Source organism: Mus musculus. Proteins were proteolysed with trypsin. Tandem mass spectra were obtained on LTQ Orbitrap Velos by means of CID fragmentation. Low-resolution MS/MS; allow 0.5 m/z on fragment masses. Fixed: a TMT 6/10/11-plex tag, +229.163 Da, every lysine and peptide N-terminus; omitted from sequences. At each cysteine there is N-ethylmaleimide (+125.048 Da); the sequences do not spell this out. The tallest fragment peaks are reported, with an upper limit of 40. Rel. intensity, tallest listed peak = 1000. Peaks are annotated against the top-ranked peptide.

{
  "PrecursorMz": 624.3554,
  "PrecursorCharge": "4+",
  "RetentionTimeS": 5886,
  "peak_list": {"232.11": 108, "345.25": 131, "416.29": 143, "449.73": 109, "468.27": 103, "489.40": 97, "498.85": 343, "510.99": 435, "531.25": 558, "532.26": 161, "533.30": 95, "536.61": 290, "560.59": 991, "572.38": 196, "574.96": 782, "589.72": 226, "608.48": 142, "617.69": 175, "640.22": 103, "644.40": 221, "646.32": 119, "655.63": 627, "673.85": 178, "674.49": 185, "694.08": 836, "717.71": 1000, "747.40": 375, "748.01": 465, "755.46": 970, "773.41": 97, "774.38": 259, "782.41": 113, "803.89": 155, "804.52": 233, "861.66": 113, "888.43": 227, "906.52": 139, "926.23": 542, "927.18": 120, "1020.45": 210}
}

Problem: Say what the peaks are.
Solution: y2 at 232.11, y3 at 345.25, y4 at 416.29, b8+++ at 498.85, y5 at 531.25, y5 M+1 at 532.26, b9+++ at 536.61, y10++ at 574.96, b6++ or b11+++ at 617.69, y6 at 644.40, b12+++ at 655.63, b7++ at 673.85, b13+++ at 694.08, b14+++ at 717.71, b8++ at 747.40, b15+++ or y7-H2O at 755.46, y7 at 773.41, b16+++ at 774.38, b9++ at 803.89, b10++ at 861.66, y8 at 888.43, b11++ at 926.23

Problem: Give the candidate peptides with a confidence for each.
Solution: KHAPCILFIDEIDAIGR (prob. 0.99)

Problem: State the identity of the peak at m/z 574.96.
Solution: At m/z 574.96 the ion is y10++, which denotes the last 10 residues (FIDEIDAIGR), charge 2+.

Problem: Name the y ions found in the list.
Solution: y2, y3, y4, y5, y6, y7, y8 and y10.

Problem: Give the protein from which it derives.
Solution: Mitochondrial inner membrane m-AAA protease component AFG3L1 (Afg3l1, Q920A7), residues 390 to 406.